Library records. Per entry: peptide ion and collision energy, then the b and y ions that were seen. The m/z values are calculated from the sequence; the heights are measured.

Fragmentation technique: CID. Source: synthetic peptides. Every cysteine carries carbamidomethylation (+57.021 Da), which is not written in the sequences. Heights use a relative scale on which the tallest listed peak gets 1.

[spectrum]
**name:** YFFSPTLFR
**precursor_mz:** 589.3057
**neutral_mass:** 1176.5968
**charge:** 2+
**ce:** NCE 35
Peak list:
175.119, 0.003 y1 | 311.139, 0.379 b2 | 317.190, 0.018 y5^2 | 322.187, 0.028 y2 | 360.706, 0.001 y6^2 | 434.240, 0.022 y7^2 | 435.271, 0.011 y3 | 458.207, 0.128 b3
507.774, 0.009 y8^2 | 536.319, 0.014 y4 | 545.239, 0.126 b4 | 633.372, 0.362 y5 | 642.292, 0.007 b5 | 720.404, 0.385 y6 | 743.340, 0.007 b6 | 856.424, 0.018 b7
867.472, 1.000 y7 | 1003.492, 0.014 b8 | 1014.541, 0.025 y8

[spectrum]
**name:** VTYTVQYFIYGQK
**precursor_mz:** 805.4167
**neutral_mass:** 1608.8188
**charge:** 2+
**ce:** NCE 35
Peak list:
275.171, 0.012 y2 | 332.193, 0.217 y3 | 364.187, 0.013 b3 | 378.208, 0.002 y6^2 | 459.740, 0.003 y7^2 | 465.234, 0.115 b4 | 495.256, 0.571 y4 | 564.303, 0.187 b5
573.303, 0.028 y9^2 | 608.340, 0.292 y5 | 623.827, 0.006 y10^2 | 692.361, 0.150 b6 | 705.359, 0.643 y11^2 | 755.409, 0.465 y6 | 855.425, 0.138 b7 | 918.472, 0.607 y7
1002.493, 0.095 b8 | 1046.531, 1.000 y8 | 1115.577, 0.184 b9 | 1145.599, 0.283 y9 | 1246.647, 0.197 y10 | 1278.641, 0.175 b10 | 1335.662, 0.046 b11 | 1409.710, 0.073 y11
1463.721, 0.086 b12

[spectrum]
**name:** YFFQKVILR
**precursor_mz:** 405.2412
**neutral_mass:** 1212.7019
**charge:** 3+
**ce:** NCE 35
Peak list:
144.605, 0.001 y2^2 | 175.119, 0.050 y1 | 201.147, 0.006 y3^2 | 250.681, 0.027 y4^2 | 288.203, 0.123 y2 | 311.139, 0.218 b2 | 314.729, 0.033 y5^2 | 357.684, 0.023 b5^2
378.758, 0.028 y6^2 | 401.287, 0.091 y3 | 407.218, 0.001 b6^2 | 452.292, 1.000 y7^2 | 458.207, 0.011 b3 | 463.760, 0.021 b7^2 | 500.355, 0.061 y4 | 525.827, 0.500 y8^2
586.266, 0.018 b4 | 628.450, 0.028 y5 | 714.361, 0.035 b5 | 756.509, 0.001 y6 | 813.429, 0.021 b6 | 926.513, 0.001 b7

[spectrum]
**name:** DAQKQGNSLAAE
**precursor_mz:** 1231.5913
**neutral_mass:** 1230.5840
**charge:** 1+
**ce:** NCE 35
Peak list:
403.219, 0.004 y4 | 443.225, 0.057 b4 | 490.251, 0.006 y5 | 571.283, 0.333 b5 | 604.294, 0.008 y6 | 628.305, 0.308 b6 | 661.315, 0.027 y7 | 742.348, 0.214 b7
789.374, 0.201 y8 | 829.380, 0.111 b8 | 917.469, 0.454 y9 | 942.464, 0.350 b9 | 1013.501, 0.580 b10 | 1045.527, 0.091 y10 | 1084.538, 1.000 b11 | 1116.564, 0.731 y11

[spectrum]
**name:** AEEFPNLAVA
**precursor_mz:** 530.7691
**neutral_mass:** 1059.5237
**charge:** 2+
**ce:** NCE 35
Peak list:
189.123, 0.050 y2 | 201.087, 0.118 b2 | 260.160, 0.069 y3 | 330.130, 0.113 b3 | 373.245, 0.069 y4 | 477.198, 1.000 b4 | 487.287, 0.198 y5 | 574.251, 0.045 b5
584.340, 0.576 y6 | 688.294, 0.010 b6 | 731.409, 0.081 y7 | 801.378, 0.116 b7 | 860.451, 0.029 y8 | 872.415, 0.555 b8 | 971.483, 0.101 b9

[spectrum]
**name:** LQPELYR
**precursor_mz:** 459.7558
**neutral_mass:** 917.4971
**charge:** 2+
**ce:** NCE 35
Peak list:
175.119, 0.002 y1 | 242.150, 0.434 b2 | 338.182, 0.003 y2 | 339.184, 0.063 y5^2 | 339.203, 0.063 b3 | 403.214, 0.009 y6^2 | 451.266, 0.077 y3 | 468.245, 0.002 b4
580.309, 0.002 y4 | 581.329, 0.003 b5 | 677.362, 1.000 y5 | 744.393, 0.002 b6 | 805.420, 0.001 y6

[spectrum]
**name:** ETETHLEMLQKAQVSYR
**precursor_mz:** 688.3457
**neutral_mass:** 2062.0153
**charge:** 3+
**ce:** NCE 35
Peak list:
213.111, 0.018 y3^2 | 231.098, 0.018 b2 | 326.674, 0.005 y5^2 | 338.182, 0.029 y2 | 356.169, 0.010 b6^2 | 360.140, 0.022 b3 | 362.193, 0.029 y6^2 | 420.690, 0.011 b7^2
425.214, 0.146 y3 | 426.240, 0.155 y7^2 | 461.188, 0.010 b4 | 486.211, 0.016 b8^2 | 490.270, 0.051 y8^2 | 524.283, 0.184 y4 | 542.753, 0.032 b9^2 | 546.812, 0.092 y9^2
598.247, 0.038 b5 | 606.782, 0.026 b10^2 | 612.332, 0.313 y10^2 | 652.341, 0.371 y5 | 670.829, 0.165 b11^2 | 676.853, 1.000 y11^2 | 706.348, 0.047 b12^2 | 711.331, 0.057 b6
723.378, 0.506 y6 | 733.395, 0.341 y12^2 | 770.377, 0.039 b13^2 | 801.925, 0.324 y13^2 | 819.911, 0.102 b14^2 | 840.373, 0.047 b7 | 851.473, 0.143 y7 | 852.448, 0.263 y14^2
863.427, 0.031 b15^2 | 916.970, 0.232 y15^2 | 967.494, 0.026 y16^2 | 971.414, 0.051 b8 | 979.532, 0.044 y8 | 1084.498, 0.049 b9 | 1092.616, 0.015 y9 | 1212.557, 0.057 b10
1223.656, 0.001 y10 | 1340.651, 0.003 b11 | 1352.699, 0.007 y11